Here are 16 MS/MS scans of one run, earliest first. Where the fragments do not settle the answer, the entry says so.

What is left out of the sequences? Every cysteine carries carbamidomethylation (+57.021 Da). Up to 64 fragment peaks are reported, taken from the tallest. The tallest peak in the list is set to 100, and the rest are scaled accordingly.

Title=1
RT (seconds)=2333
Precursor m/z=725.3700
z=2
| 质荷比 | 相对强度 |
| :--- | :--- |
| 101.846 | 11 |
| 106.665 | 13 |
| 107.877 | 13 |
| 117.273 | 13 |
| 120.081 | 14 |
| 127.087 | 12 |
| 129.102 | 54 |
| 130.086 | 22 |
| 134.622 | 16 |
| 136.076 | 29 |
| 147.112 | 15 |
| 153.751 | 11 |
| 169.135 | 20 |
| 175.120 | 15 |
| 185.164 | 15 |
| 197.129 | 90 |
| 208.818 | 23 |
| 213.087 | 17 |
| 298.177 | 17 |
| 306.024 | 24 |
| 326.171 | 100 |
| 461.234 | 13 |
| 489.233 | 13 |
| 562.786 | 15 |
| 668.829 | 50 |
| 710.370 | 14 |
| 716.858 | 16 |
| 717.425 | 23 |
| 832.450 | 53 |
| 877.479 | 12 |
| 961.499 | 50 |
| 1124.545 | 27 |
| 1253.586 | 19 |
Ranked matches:
1) (+26)-LGEYEDVSRVEK 60%
Peak labels: 147.112 = y1 +K, 717.425 = y6, 832.450 = y7 +D, 961.499 = y8 +E, 1124.545 = y9 +Y, 562.786 = y9²⁺, 1253.586 = y10 +E, 197.129 = b2 +(+26)-LG, 326.171 = b3 +E, 489.233 = b4 +Y, 129.102 = y1-H2O, 130.086 = y1-NH3, 169.135 = a2, 298.177 = a3, 716.858 = precursor-NH3²⁺, 136.076 = Y immonium

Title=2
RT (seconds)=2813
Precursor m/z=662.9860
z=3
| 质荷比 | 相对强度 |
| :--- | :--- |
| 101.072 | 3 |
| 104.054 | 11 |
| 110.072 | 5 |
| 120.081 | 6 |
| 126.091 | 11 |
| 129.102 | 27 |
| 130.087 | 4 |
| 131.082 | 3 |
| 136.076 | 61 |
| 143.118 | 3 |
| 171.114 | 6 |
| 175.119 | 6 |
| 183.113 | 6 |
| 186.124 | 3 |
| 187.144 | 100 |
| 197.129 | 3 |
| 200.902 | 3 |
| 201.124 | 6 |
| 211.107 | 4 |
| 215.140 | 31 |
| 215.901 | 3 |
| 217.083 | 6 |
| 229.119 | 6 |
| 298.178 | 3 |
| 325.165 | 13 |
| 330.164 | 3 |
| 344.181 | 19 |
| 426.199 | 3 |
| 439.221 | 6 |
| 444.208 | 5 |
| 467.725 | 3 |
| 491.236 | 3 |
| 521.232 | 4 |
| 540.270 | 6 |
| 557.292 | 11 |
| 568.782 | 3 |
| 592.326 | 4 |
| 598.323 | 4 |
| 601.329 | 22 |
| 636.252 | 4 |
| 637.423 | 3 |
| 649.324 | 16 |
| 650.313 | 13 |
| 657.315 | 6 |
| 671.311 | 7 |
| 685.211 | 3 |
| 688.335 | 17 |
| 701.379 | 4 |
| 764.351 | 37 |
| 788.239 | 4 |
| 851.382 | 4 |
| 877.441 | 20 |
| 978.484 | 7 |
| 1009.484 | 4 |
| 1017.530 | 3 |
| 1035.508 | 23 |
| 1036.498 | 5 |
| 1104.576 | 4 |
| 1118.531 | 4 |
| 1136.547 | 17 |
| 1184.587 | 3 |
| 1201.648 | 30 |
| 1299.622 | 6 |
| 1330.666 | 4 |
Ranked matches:
1) (ac)-KGTDIMYTGTLDCWRK 85%
Intensity explained: 74%
Organism: Homo sapiens
Peak labels: 649.324 = y4, 325.165 = y4²⁺, 764.351 = y5 +D, 877.441 = y6 +L, 439.221 = y6²⁺, 978.484 = y7 +T, 1035.508 = y8 +G, 1136.547 = y9 +T, 568.782 = y9²⁺, 1299.622 = y10 +Y, 650.313 = y10²⁺, 171.114 = b1 +(ac)-K, 444.208 = b4 +GTD, 557.292 = b5 +I, 688.335 = b6 +M, 851.382 = b7 +Y, 426.199 = b7²⁺, 1009.484 = b9 +TG, 129.102 = y1-H2O, 130.087 = y1-NH3, 1118.531 = y9-H2O, 211.107 = b2-NH3, 540.270 = b5-NH3, 671.311 = b6-NH3, 467.725 = b8-H2O²⁺, 143.118 = a1, 657.315 = precursor-NH3³⁺, 187.144 = TL-CO internal, 197.129 = TL-H2O internal, 201.124 = DI-CO internal, 215.140 = TL internal, 217.083 = TD internal, 229.119 = DI internal, 330.164 = TDI internal, 104.054 = M immonium, 136.076 = Y immonium

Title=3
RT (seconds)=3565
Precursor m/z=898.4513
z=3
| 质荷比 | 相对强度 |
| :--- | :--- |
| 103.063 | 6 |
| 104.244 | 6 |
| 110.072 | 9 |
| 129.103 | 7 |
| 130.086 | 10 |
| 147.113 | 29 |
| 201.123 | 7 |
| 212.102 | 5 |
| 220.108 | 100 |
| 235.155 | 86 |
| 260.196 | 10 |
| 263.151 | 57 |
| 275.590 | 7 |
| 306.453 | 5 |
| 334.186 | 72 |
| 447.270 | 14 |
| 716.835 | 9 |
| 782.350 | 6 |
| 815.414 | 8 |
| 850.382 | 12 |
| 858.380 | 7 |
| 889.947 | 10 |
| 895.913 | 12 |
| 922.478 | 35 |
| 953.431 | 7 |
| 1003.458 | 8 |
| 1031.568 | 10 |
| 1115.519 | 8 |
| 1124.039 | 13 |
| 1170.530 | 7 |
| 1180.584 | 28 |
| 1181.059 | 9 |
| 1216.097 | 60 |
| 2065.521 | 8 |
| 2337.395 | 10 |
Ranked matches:
1) (+26)-VHAIQCDVRDPDMVQNTVSELIK 85%
Intensity explained: 72%
Organism: Homo sapiens
Peak labels: 147.113 = y1 +K, 260.196 = y2 +I, 1031.568 = y9, 922.478 = y16²⁺, 1124.039 = y19²⁺ +QCD, 1180.584 = y20²⁺ +I, 1216.097 = y21²⁺ +A, 263.151 = b2 +(+26)-VH, 334.186 = b3 +A, 447.270 = b4 +I, 850.382 = b7 +QCD, 716.835 = b12²⁺, 782.350 = b13²⁺ +M, 895.913 = b15²⁺ +VQ, 1003.458 = b17²⁺ +NT, 129.103 = y1-H2O, 130.086 = y1-NH3, 1115.519 = y19-NH3²⁺, 235.155 = a2, 201.123 = TV internal, 110.072 = H immonium

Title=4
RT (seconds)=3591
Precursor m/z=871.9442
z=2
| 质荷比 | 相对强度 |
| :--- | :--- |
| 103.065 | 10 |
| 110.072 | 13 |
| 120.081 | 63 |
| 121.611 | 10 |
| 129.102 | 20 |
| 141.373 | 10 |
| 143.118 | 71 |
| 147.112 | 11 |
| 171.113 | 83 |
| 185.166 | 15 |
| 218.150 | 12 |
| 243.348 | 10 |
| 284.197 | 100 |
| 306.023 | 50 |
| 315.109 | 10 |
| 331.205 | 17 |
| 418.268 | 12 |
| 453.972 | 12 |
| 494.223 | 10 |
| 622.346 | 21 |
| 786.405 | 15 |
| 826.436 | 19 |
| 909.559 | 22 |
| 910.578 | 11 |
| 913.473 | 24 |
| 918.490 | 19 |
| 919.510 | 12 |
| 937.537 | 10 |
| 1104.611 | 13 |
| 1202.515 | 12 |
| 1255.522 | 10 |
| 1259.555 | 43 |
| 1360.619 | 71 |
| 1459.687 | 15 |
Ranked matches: no confident match

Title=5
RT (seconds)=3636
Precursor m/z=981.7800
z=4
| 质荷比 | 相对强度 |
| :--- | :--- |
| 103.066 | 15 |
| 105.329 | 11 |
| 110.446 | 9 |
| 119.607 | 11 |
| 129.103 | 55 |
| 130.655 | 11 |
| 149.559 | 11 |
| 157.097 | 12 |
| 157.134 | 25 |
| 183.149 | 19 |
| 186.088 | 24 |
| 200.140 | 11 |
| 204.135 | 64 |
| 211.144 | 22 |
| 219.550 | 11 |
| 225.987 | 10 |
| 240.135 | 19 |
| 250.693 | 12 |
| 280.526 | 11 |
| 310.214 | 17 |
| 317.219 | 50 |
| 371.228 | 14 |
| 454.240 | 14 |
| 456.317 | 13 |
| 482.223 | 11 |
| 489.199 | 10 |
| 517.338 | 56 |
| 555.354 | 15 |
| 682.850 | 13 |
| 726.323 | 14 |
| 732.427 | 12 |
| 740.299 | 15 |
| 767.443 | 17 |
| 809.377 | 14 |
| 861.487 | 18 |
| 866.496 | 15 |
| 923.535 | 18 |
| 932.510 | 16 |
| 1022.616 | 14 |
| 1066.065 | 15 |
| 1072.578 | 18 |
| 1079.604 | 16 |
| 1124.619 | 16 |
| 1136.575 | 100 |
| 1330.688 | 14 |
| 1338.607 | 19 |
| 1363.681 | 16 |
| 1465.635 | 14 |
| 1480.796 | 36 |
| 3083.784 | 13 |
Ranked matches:
1) EKLIAPVAEEEATVPNN(deam)KITVVGVGQVGM(ox)ACAISILGK with an M+1 precursor 40%
2) EKLIAPVAEEEATVPN(deam)NKITVVGVGQVGM(ox)ACAISILGK with an M+1 precursor 30%
3) EKLIAPVAEEEATVPNNKITVVGVGQVGM(ox)ACAISILGK with an M+2 precursor 15%
Deamidation and a 13C precursor both add about 1 Da.
Organism: Homo sapiens
Peak labels, taking the likeliest candidate: 204.135 = y2 +GK, 317.219 = y3 +L, 517.338 = y5 +SI, 861.487 = y8 +CAI, 932.510 = y9 +A, 1136.575 = y11 +GM(ox), 1363.681 = y13 +QV, 371.228 = b3 +EKL, 555.354 = b5 +IA, 1480.796 = b14, 1124.619 = b21²⁺, 129.103 = y1-H2O, 1072.578 = y11-CH4SO, 240.135 = b2-H2O, 682.850 = b13-NH3²⁺, 1066.065 = b20-H2O²⁺, 157.097 = VG internal, 186.088 = GQ internal

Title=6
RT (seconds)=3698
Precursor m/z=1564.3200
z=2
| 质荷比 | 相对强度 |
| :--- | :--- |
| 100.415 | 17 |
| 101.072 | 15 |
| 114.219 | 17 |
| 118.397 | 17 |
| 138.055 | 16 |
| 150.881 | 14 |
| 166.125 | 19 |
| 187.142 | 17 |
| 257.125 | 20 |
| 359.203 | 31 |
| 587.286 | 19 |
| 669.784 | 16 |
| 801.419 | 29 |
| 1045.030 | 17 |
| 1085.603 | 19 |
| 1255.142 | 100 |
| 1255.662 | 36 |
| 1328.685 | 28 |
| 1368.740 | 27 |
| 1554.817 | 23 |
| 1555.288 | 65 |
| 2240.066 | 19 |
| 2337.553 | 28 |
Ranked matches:
1) TLQQFPGGSIDLQKEDN(deam)GIGILTLNNPSR with an M+1 precursor 20%
2) TLQQFPGGSIDLQ(deam)KEDNGIGILTLNNPSR with an M+1 precursor 20%
3) TLQQFPGGSIDLQKEDNGIGILTLNNPSR with an M+2 precursor 15%
Deamidation and a 13C precursor both add about 1 Da.
Peak labels, taking the likeliest candidate: 359.203 = y3 +PSR, 587.286 = y5 +NN, 801.419 = y7 +TL, 1255.142 = y24²⁺, 1328.685 = y25²⁺ +F, 187.142 = a2, 1555.288 = precursor-NH3²⁺, 257.125 = QQ internal, 101.072 = Q immonium

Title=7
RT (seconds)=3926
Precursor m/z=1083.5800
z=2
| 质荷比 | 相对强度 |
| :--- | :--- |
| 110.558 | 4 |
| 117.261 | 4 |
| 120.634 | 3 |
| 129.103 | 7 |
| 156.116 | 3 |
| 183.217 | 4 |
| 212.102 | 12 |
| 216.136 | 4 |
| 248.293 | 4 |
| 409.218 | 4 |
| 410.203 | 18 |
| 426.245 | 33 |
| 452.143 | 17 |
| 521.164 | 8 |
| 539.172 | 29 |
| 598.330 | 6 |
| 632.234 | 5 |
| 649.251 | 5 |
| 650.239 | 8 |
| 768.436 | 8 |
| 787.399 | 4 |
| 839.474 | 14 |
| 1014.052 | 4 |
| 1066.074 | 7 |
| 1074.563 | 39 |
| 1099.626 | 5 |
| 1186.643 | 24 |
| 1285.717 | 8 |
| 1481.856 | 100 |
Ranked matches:
1) NSGPNSKPVVSFIAGLTAPPGR 90%
Intensity explained: 50%
Organism: Homo sapiens
Peak labels: 426.245 = y4, 598.330 = y6 +TA, 768.436 = y8 +GL, 839.474 = y9 +A, 1099.626 = y11 +FI, 1285.717 = y13 +VS, 1481.856 = y15 +PV, 409.218 = y4-NH3, 212.102 = PN internal, 216.136 = SK internal

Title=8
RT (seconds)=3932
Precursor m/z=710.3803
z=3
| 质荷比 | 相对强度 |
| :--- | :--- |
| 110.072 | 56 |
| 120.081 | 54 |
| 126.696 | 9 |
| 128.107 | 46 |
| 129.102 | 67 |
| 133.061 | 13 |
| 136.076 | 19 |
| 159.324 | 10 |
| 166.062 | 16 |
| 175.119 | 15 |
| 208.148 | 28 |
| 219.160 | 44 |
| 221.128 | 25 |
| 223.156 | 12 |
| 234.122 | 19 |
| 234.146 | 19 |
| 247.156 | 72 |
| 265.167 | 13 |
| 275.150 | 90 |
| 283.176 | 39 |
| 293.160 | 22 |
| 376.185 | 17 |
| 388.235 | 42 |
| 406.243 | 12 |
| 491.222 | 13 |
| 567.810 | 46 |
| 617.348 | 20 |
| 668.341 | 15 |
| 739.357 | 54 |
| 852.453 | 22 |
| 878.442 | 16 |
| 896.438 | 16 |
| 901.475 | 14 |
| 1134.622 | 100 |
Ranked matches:
1) (ac)-IHLFDIDVPGKITFQESK 35%
Peak labels: 234.146 = y2 +SK, 739.357 = y6, 852.453 = y7 +I, 1134.622 = y10 +PGK, 567.810 = y10²⁺, 617.348 = y11²⁺ +V, 293.160 = b2 +(ac)-IH, 406.243 = b3 +L, 668.341 = b5 +FD, 896.438 = b7 +ID, 129.102 = y1-H2O, 275.150 = b2-H2O, 388.235 = b3-H2O, 878.442 = b7-H2O, 128.107 = a1, 265.167 = a2, 283.176 = PGK internal, 376.185 = LFD internal, 110.072 = H immonium, 120.081 = F immonium

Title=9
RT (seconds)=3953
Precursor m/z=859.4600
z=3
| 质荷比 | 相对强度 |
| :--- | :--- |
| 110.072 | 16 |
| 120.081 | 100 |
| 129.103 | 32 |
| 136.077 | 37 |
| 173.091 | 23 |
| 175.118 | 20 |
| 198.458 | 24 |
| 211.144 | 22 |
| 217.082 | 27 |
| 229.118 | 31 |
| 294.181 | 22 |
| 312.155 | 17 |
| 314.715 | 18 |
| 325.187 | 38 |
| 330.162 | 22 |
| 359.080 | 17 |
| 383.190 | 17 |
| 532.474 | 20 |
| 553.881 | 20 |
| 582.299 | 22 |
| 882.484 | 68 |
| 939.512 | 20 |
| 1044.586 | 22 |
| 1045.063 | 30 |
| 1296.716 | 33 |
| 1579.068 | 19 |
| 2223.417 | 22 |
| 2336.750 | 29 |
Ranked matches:
1) IDTASPLNPEAAVLYEKDIQLFK with an M+1 precursor 80%
2) IDTASPLN(deam)PEAAVLYEKDIQLFK 10%
Deamidation and a 13C precursor both add about 1 Da.
Organism: Homo sapiens
Peak labels, taking the likeliest candidate: 294.181 = y2 +FK, 1296.716 = y10, 882.484 = y15²⁺, 939.512 = y16²⁺ +N, 1044.586 = y18²⁺ +PL, 229.118 = b2 +ID, 330.162 = b3 +T, 129.103 = y1-H2O, 312.155 = b3-H2O, 383.190 = b4-H2O, 173.091 = TA internal, 211.144 = PL internal, 217.082 = DT internal, 325.187 = PLN internal, 120.081 = F immonium, 136.077 = Y immonium

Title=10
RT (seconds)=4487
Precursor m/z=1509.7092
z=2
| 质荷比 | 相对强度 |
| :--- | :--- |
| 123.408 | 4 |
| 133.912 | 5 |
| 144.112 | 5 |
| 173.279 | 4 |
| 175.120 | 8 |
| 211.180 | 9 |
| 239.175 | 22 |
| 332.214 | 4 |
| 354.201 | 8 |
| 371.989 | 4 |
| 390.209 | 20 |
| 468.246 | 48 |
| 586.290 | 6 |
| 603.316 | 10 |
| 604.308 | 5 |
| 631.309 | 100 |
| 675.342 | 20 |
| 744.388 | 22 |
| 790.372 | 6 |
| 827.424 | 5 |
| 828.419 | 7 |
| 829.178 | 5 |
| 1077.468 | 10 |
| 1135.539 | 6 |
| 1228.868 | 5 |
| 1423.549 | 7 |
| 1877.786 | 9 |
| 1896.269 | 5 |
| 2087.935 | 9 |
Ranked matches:
1) (+26)-VLDNYLTSPLPEEVDETSAEDEGVSQR 40%
Peak labels: 175.120 = y1 +R, 390.209 = y3 +SQ, 675.342 = y6 +EGV, 790.372 = y7 +D, 1077.468 = y10 +SAE, 239.175 = b2 +(+26)-VL, 354.201 = b3 +D, 468.246 = b4 +N, 631.309 = b5 +Y, 744.388 = b6 +L, 827.424 = b7-H2O, 828.419 = b7-NH3, 211.180 = a2, 603.316 = a5

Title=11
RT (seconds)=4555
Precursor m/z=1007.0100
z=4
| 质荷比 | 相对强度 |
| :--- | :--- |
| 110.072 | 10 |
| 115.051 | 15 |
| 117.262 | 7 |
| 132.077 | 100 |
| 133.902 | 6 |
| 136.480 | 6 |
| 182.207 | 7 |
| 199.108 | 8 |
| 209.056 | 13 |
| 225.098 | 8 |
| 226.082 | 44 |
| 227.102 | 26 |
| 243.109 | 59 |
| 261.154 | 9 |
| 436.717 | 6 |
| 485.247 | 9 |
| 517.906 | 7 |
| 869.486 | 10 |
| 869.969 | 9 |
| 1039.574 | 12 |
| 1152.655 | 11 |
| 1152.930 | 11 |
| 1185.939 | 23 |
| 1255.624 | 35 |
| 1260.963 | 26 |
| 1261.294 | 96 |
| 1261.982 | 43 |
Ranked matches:
1) NQPEVDMSDRGISNMLDVNGLFTLSHITQLVLSHNK with an M+2 precursor 35%
2) NQPEVDMSDRGISNMLDVN(deam)GLFTLSHITQLVLSHNK with an M+1 precursor 20%
Deamidation and a 13C precursor both add about 1 Da.
Peak labels, taking the likeliest candidate: 261.154 = y2 +NK, 485.247 = y4 +SH, 1039.574 = y9, 1152.655 = y10 +I, 869.486 = y15²⁺, 1260.963 = y34³⁺, 243.109 = b2 +NQ, 225.098 = b2-H2O, 226.082 = b2-NH3, 110.072 = H immonium, 1261.294 = y34³⁺ iso1

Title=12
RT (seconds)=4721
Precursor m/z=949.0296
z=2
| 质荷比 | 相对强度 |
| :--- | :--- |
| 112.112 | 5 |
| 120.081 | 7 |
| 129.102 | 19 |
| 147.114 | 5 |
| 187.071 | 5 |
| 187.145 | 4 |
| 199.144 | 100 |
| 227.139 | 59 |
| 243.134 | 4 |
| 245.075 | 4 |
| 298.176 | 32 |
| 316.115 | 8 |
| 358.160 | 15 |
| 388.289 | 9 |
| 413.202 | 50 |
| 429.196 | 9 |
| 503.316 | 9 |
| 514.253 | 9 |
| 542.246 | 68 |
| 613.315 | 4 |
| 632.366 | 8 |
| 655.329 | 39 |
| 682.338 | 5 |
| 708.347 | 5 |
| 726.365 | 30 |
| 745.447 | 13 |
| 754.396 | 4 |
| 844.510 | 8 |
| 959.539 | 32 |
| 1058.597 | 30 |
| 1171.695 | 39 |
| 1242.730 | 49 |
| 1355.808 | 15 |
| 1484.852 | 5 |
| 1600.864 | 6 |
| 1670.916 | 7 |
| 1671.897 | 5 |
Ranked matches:
1) (+26)-SLADELALVDVLEDKLK 90%
Intensity explained: 94%
Organism: Homo sapiens
Peak labels: 147.114 = y1 +K, 388.289 = y3 +KL, 503.316 = y4 +D, 632.366 = y5 +E, 745.447 = y6 +L, 844.510 = y7 +V, 959.539 = y8 +D, 1058.597 = y9 +V, 1171.695 = y10 +L, 1242.730 = y11 +A, 1355.808 = y12 +L, 1484.852 = y13 +E, 1670.916 = y15 +AD, 227.139 = b2 +(+26)-SL, 298.176 = b3 +A, 413.202 = b4 +D, 542.246 = b5 +E, 655.329 = b6 +L, 726.365 = b7 +A, 129.102 = y1-H2O, 708.347 = b7-H2O, 199.144 = a2, 514.253 = a5, 187.071 = AD internal, 243.134 = EL internal, 245.075 = DE internal, 316.115 = ADE internal, 358.160 = DEL internal, 429.196 = LADE internal

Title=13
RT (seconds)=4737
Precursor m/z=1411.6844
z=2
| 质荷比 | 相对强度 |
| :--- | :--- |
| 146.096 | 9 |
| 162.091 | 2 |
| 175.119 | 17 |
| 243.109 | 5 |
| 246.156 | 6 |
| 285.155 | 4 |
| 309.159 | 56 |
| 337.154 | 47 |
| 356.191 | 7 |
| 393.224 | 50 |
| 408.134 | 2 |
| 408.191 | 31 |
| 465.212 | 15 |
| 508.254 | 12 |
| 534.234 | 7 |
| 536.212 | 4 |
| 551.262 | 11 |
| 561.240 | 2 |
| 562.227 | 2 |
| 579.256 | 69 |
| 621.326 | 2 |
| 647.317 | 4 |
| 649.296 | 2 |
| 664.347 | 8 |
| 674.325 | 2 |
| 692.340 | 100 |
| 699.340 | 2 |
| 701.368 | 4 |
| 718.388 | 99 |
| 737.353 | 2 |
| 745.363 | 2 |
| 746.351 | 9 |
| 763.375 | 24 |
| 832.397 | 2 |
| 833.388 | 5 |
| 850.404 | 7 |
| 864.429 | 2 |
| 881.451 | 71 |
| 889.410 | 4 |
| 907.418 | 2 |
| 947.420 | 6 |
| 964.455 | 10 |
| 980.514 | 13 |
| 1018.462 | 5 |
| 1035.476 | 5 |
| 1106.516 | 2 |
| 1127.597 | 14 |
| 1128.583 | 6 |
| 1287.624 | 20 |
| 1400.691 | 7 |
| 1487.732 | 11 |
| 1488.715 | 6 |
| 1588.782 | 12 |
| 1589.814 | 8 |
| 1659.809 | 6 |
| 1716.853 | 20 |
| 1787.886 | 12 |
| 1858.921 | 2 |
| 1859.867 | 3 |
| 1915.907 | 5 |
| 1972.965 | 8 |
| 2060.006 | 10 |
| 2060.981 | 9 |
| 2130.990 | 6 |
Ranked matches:
1) (+26)-YFAGNLASGGAAGATSLCFVYPLDFAR 90%
Intensity explained: 93%
Peak labels: 175.119 = y1 +R, 246.156 = y2 +A, 393.224 = y3 +F, 508.254 = y4 +D, 621.326 = y5 +L, 718.388 = y6 +P, 881.451 = y7 +Y, 980.514 = y8 +V, 1127.597 = y9 +F, 1287.624 = y10 +C, 1400.691 = y11 +L, 1487.732 = y12 +S, 1588.782 = y13 +T, 1659.809 = y14 +A, 1716.853 = y15 +G, 1787.886 = y16 +A, 1858.921 = y17 +A, 1915.907 = y18 +G, 1972.965 = y19 +G, 2060.006 = y20 +S, 2130.990 = y21 +A, 337.154 = b2 +(+26)-YF, 408.191 = b3 +A, 465.212 = b4 +G, 579.256 = b5 +N, 692.340 = b6 +L, 763.375 = b7 +A, 850.404 = b8 +S, 907.418 = b9 +G, 964.455 = b10 +G, 1035.476 = b11 +A, 1106.516 = b12 +A, 701.368 = y6-NH3, 864.429 = y7-NH3, 561.240 = b5-H2O, 562.227 = b5-NH3, 674.325 = b6-H2O, 745.363 = b7-H2O, 746.351 = b7-NH3, 832.397 = b8-H2O, 833.388 = b8-NH3, 889.410 = b9-H2O, 947.420 = b10-NH3, 1018.462 = b11-NH3, 162.091 = a1, 309.159 = a2, 551.262 = a5, 664.347 = a6, 243.109 = AGN internal, 285.155 = GNL internal, 356.191 = AGNL internal

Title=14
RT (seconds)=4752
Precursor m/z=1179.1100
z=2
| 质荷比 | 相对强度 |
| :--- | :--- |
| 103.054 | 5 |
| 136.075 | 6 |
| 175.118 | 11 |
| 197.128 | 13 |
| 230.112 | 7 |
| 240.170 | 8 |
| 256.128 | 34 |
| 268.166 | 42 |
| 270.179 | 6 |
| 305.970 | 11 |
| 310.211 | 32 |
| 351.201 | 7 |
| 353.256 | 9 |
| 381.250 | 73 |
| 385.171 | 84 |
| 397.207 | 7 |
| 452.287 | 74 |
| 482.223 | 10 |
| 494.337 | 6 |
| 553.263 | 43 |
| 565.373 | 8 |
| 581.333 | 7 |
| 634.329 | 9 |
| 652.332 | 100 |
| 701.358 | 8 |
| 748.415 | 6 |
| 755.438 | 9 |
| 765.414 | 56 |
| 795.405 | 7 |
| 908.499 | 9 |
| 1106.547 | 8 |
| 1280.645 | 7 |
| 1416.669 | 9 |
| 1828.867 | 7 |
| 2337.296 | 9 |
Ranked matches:
1) (+26)-LGLALNFSVFYYEILNSPDR 40%
Peak labels: 175.118 = y1 +R, 701.358 = y6, 1106.547 = y9 +YEI, 1416.669 = y11 +FY, 197.128 = b2 +(+26)-LG, 310.211 = b3 +L, 381.250 = b4 +A, 494.337 = b5 +L, 755.438 = b7 +NF, 353.256 = a4, 136.075 = Y immonium

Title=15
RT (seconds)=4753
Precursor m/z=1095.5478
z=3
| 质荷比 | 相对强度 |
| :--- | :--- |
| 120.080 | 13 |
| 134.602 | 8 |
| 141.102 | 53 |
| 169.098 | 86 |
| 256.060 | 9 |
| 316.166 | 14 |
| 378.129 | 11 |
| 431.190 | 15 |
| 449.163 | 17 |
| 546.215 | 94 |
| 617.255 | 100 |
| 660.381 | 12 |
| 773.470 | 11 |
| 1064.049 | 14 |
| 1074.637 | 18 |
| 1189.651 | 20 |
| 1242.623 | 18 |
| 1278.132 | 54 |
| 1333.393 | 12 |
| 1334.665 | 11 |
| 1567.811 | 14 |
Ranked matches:
1) (+26)-AAFDDAIAELDTLSEESYKDSTLIMQLLR 40%
Peak labels: 660.381 = y5, 773.470 = y6 +I, 1074.637 = y9 +STL, 1189.651 = y10 +D, 1064.049 = y18²⁺, 1242.623 = y21²⁺ +ELD, 1278.132 = y22²⁺ +A, 1334.665 = y23²⁺ +I, 169.098 = b2 +(+26)-AA, 316.166 = b3 +F, 431.190 = b4 +D, 546.215 = b5 +D, 617.255 = b6 +A, 141.102 = a2, 378.129 = FDD internal, 449.163 = AFDD internal, 120.080 = F immonium

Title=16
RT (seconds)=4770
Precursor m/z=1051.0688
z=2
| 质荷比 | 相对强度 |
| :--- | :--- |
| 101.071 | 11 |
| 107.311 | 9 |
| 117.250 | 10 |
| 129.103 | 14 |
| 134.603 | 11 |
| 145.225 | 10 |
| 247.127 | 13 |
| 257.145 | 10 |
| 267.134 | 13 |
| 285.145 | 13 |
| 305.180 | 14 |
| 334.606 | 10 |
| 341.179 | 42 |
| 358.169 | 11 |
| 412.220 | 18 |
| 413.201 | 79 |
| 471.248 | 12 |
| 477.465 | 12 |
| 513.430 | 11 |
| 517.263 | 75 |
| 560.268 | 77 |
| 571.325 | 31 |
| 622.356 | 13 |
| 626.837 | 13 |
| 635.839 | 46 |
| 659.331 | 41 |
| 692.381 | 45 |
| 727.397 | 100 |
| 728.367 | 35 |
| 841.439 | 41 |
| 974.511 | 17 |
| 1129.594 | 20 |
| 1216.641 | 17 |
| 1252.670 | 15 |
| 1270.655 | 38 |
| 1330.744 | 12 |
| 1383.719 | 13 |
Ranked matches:
1) (ac)-LEQFVSILMASIPLPDKAS 40%
Peak labels: 305.180 = y3 +KAS, 517.263 = y5 +PD, 727.397 = y7 +PL, 1129.594 = y11, 285.145 = b2 +(ac)-LE, 413.201 = b3 +Q, 560.268 = b4 +F, 659.331 = b5 +V, 267.134 = b2-H2O, 728.367 = b6-H2O, 841.439 = b7-H2O, 257.145 = a2, 341.179 = PDK internal, 412.220 = PDKA internal, 622.356 = PLPDKA internal, 101.071 = Q immonium

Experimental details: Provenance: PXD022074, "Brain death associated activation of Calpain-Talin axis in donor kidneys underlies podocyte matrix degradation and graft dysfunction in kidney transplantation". The biological material was derived from Homo sapiens. Protease used: trypsin. Instrument for these spectra: Q Exactive HF.